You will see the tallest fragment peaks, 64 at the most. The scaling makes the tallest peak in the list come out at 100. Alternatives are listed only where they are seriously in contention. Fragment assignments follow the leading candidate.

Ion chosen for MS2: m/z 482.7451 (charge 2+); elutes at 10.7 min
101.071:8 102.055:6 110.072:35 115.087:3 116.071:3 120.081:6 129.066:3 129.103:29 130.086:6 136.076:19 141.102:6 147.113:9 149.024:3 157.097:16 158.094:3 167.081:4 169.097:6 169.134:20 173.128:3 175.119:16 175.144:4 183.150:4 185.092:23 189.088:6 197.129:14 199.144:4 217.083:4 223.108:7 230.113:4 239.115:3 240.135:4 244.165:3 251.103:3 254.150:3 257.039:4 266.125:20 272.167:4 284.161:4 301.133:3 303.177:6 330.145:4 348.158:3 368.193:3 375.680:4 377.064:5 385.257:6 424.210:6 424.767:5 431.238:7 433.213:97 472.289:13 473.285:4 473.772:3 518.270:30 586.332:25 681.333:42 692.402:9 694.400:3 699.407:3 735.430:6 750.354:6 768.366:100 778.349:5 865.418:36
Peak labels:
768.366  y7+
433.213  y8++
681.333  y6+
865.418  y8+
518.270  y5+
185.092  int(PS)
169.134  a2+
136.076  imm(Y)
157.097  int(PS-CO)
175.119  y1+
197.129  b2+
101.071  imm(Q)
223.108  int(SY-CO)
431.238  y4+
303.177  y3+
424.210  y8-H2O++
750.354  y7-H2O+
330.145  int(PSY-H2O)
167.081  int(PS-H2O)
375.680  y7-H2O++
284.161  b3+
348.158  int(PSY)
129.066  int(GA)
158.094  y1-NH3+
251.103  int(SY)
Ranked matches:
- VPSYSQGAR (prob. 99%)
Modified residues: none
Elemental formula: C41H65N13O14
Mass error: -1.8 ppm
Share of listed intensity explained: 64%
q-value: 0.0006
From protein: E3 ubiquitin-protein ligase MARCHF7 (MARCHF7, Q9H992)
Position in protein: 177-185
Organism: Homo sapiens
Precursor neutral mass: 963.476 Da

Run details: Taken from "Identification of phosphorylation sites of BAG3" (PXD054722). Species sampled: Homo sapiens. The enzyme used for digestion was trypsin. The measurements used Q Exactive as the mass spectrometer and HCD for fragmentation.